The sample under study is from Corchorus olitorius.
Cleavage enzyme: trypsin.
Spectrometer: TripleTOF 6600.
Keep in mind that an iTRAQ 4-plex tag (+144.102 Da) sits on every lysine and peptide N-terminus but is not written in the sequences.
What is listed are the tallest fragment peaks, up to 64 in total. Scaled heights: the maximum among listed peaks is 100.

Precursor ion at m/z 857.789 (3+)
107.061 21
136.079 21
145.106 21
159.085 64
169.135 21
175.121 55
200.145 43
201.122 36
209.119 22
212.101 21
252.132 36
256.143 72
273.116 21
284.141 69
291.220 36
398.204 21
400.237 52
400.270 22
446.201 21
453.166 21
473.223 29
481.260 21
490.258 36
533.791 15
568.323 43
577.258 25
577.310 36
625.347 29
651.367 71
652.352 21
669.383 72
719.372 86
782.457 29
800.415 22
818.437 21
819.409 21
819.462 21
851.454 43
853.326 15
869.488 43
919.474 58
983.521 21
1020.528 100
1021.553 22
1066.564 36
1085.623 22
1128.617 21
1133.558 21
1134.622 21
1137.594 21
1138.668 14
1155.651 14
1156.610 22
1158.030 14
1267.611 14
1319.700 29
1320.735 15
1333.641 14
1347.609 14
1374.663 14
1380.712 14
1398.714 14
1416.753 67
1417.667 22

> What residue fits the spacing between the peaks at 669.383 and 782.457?
The two peaks differ by 113.074; this matches leucine or isoleucine (L/I), residue mass 113.084.

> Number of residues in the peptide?
24 residues.

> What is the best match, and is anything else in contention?
* GPTPATLSNTAPWLTTVAASSLDR, 99%

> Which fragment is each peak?
1020.528 y10; 719.372 y7; 669.383 b6; 256.143 int(PW-28); 651.367 b6-18; 284.141 int(PW); 1416.753 y13; 919.474 y9; 175.121 y1; 400.237 b3; 851.454 b8-18; 568.323 b5; 869.488 b8; 577.310 y5; 201.122 int(LS); 490.258 y4; 1066.564 b10-18; 473.223 y4-17; 782.457 b7; 1319.700 y12; 800.415 y8-18; 273.116 y2-17; 818.437 y8; 983.521 b9; 1128.617 y22-17^2+; 1137.594 b11-18; 1155.651 b11; 1398.714 y13-18

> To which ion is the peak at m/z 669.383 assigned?
The peak at m/z 669.383 is the ion b6, which here means the first 6 residues (GPTPAT), charge 1+.

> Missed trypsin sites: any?
The peptide contains none.

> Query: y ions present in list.
y1, y4, y5, y7, y8, y9, y10, y12 and y13.